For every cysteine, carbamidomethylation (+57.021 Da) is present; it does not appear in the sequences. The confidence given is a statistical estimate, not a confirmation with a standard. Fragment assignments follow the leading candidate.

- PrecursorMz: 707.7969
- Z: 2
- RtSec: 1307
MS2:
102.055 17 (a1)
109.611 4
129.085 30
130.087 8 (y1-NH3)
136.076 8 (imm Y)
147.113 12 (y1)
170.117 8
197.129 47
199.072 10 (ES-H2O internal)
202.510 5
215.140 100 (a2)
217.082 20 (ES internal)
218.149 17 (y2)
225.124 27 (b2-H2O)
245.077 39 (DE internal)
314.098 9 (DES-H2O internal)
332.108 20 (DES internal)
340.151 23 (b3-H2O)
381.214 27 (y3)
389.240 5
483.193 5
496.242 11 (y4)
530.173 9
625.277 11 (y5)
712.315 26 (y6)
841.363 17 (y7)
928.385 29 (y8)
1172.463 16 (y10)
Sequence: EIDESESEDYAK (confidence 99%)
Error: +0.6 ppm
Matched intensity: 80%
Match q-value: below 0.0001
Taxon: Streptococcus pneumoniae
Neutral mass: 1413.579 Da
Order not shown by the fragments: E1-I2, D3-E4

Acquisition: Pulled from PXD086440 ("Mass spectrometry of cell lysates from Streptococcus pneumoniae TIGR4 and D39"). Species in the dataset: Streptococcus pneumoniae TIGR4 and Streptococcus pneumoniae D39. Sample details: strain: D39; genotype: wild type; material: cell lysate; extract: size-exclusion fractions 4-5, >10 kDa, SDS-PAGE band. Digestion enzyme: trypsin. Spectra from Q Exactive HF.